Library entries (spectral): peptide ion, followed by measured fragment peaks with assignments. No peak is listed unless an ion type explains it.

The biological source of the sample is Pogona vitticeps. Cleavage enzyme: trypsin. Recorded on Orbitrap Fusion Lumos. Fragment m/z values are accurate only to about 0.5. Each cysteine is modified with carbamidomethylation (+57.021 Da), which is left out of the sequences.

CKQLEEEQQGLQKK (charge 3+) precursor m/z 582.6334
	272.13(21) "b2-NH3"
	289.20(26) "b2"
	394.93(21) "b6²⁺"
	417.20(26) "b3"
	459.43(21) "b7²⁺"
	523.42(28) "b8²⁺"
	529.42(37) "y13³⁺"
	535.44(25) "y9-H2O²⁺"
	573.45(100) "y5"
	608.83(21) "y10²⁺"
	659.37(42) "b5"
	665.56(62) "y11²⁺"
	684.43(41) "y6-NH3"
	701.48(62) "y6"
	729.60(100) "y12²⁺"
	793.61(25) "y13²⁺"
	812.49(30) "y7-NH3"
	829.51(36) "y7"
	917.45(42) "b7"
	958.58(28) "y8"
	1045.53(24) "b8"
	1087.67(19) "y9"
ID confidence: 99%

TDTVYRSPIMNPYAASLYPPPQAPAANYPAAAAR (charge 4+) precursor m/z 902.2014
	536.98(21) "y11²⁺"
	556.35(25) "y6"
	639.88(12) "b11²⁺"
	688.58(10) "b12²⁺"
	719.49(8) "y7"
	733.67(46) "y15²⁺"
	769.98(11) "b13²⁺"
	782.17(100) "y16²⁺"
	796.51(9) "b14-H2O²⁺"
	805.57(20) "b14²⁺"
	823.47(7) "b7"
	833.42(18) "y8"
	841.41(8) "b15²⁺"
	863.67(22) "y17²⁺"
	875.64(17) "b16-H2O²⁺"
	975.57(10) "y10"
	1005.48(6) "a9"
	1022.65(7) "b18²⁺"
	1033.50(14) "b9"
	1072.55(58) "y11"
	1143.65(15) "y12"
	1164.61(16) "b10 or y23²⁺"
	1261.73(7) "b11-NH3"
	1278.64(45) "b11"
	1368.71(20) "y14"
	1465.75(24) "y15"
	1562.84(12) "y16"
ID confidence: 99%

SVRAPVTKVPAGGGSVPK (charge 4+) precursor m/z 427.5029
	244.20(100) "y2"
	256.32(52) "b5²⁺"
	343.24(32) "y3 or b3"
	385.30(42) "y9²⁺"
	414.27(57) "b4"
	487.39(44) "y5"
	518.38(36) "b10²⁺"
	582.47(49) "b12²⁺"
	601.36(59) "y7"
	610.40(36) "b6"
	711.43(33) "b7"
	769.44(61) "y9"
ID confidence: 99%

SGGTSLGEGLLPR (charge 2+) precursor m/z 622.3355
	272.23(19) "y2"
	555.40(27) "y5"
	579.12(23) "y12²⁺"
	684.45(32) "y6"
	741.47(100) "y7"
	854.57(43) "y8"
	941.52(46) "y9"
ID confidence: 99%